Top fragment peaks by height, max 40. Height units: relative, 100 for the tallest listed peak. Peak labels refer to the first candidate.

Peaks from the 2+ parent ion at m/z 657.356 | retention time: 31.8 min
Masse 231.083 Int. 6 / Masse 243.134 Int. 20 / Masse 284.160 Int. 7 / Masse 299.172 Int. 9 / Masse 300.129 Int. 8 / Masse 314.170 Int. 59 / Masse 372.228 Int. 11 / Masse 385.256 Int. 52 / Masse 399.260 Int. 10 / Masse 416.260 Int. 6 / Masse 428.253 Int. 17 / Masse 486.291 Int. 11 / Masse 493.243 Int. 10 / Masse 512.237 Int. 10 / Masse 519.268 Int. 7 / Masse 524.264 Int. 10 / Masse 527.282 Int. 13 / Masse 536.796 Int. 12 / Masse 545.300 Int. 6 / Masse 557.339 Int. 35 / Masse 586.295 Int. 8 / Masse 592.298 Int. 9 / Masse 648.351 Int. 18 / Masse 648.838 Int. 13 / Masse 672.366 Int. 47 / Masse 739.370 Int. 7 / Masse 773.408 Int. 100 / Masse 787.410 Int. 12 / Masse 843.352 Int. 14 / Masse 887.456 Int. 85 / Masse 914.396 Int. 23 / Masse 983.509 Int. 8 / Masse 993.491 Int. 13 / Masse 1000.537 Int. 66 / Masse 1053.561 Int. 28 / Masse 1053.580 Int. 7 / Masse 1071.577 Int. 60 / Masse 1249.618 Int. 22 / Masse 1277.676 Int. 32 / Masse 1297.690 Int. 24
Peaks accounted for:
  385.26 y3 +PLR
  557.34 y5 +AT
  672.37 y6 +D
  773.41 y7 +T
  887.46 y8 +N
  1000.54 y9 +L
  1071.58 y10 +A
  243.13 b2 +LE
  314.17 b3 +A
  983.51 y9-17
  1053.56 y10-18
  527.28 y10-18^2
  592.30 y11-17^2
  524.26 b5-17
  739.37 b7-18
  648.35 p-18^2
  648.84 p-17^2
  299.17 internal ALN
Candidates, best first:
* LEALNTDATPLR: 99%
PTMs: none
Theoretical neutral mass: 1312.6987 Da
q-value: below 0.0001
Protein match: Nucleotidyltransferase-like domain-containing protein (CCNA_00992, A0A0H3C579)
Protein positions: 221-232
Taxon: Caulobacter vibrioides
Order not shown by the fragments: L1-E2, A8-T9, P10-R12

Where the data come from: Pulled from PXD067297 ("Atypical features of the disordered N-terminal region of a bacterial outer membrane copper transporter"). Taxonomy: Caulobacter vibrioides NA1000. Experimental condition: strain: NA1000; medium: PYE. Enzyme: trypsin. The spectra were recorded on timsTOF Pro.